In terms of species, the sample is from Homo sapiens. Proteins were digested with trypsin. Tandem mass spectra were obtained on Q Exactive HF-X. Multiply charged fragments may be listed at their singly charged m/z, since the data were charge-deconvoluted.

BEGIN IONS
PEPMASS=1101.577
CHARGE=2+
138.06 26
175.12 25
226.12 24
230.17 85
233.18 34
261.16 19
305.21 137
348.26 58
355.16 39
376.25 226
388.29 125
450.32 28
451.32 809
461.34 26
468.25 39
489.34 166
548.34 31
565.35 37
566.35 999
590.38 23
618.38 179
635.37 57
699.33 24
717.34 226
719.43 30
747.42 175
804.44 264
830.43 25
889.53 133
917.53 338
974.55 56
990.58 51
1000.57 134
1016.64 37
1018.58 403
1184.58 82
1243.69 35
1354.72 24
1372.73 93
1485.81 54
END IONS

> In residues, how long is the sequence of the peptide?
14 residues.

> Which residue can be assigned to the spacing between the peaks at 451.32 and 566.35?
That is a gap of 115.03, so it matches aspartate (D) (residue mass 115.03).

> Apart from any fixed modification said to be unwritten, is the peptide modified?
Yes. Modification entry: a TMTpro tag on the N-terminus, trioxidation on C12 and a TMTpro tag on K14.

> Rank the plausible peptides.
(+304.21)-ALEEGLTPQEIC(+47.98)DK(+304.21) (confidence 0.90)

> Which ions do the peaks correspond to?
451.32 [y1], 566.35 [y2], 717.34 [y3], 830.43 [y4], 1184.58 [y7], 376.25 [b1], 489.34 [b2], 618.38 [b3], 747.42 [b4], 804.44 [b5], 917.53 [b6], 1018.58 [b7], 1243.69 [b9], 1372.73 [b10], 1485.81 [b11], 548.34 [y2-H2O], 699.33 [y3-H2O], 1000.57 [b7-H2O], 1354.72 [b10-H2O], 348.26 [a1], 461.34 [a2], 590.38 [a3], 719.43 [a4], 889.53 [a6], 990.58 [a7], 226.12 [PQ internal], 355.16 [PQE internal], 468.25 [PQEI internal], 305.21 [tag ion]

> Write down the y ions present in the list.
y1, y2, y3, y4 and y7.

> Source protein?
Methionine--tRNA ligase, cytoplasmic (MARS1, P56192), residues 322 to 335.